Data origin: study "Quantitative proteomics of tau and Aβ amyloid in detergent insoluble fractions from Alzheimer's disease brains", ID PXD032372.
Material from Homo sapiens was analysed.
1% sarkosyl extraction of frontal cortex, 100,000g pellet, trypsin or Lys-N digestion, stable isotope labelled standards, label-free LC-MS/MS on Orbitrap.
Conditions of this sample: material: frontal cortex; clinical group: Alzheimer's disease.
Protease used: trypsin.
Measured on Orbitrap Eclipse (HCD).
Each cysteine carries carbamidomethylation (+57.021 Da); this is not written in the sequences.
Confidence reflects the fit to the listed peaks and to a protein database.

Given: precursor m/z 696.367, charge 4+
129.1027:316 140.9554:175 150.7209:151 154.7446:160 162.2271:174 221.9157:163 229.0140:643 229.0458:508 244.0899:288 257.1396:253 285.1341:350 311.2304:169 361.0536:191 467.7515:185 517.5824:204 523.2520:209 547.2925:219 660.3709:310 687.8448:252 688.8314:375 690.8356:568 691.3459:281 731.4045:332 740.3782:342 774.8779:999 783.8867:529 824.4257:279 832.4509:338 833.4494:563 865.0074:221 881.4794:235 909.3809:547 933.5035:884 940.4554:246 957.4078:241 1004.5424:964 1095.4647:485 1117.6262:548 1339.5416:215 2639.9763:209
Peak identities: 547.29 y4, 660.37 y5, 731.40 y6, 832.45 y7, 933.50 y8, 1004.54 y9, 1117.63 y10, 833.45 y25³⁺, 285.13 b2, 690.84 b14²⁺, 740.38 b15²⁺, 783.89 b16²⁺, 774.88 b16-H2O²⁺, 824.43 b17-H2O²⁺, 257.14 a2
Shortlist: {"HFNTGPKPNSTAAGVSVIATTALDKER": 0.90}
Elemental formula: C120H196N36O40
Monoisotopic mass: 2781.4410 Da
Intensity explained: 52%
Bonds covered: 11 of 26
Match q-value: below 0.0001
Protein match: Serine/threonine-protein kinase DCLK1 (DCLK1, O15075)
Residues: 668-694
Species: Homo sapiens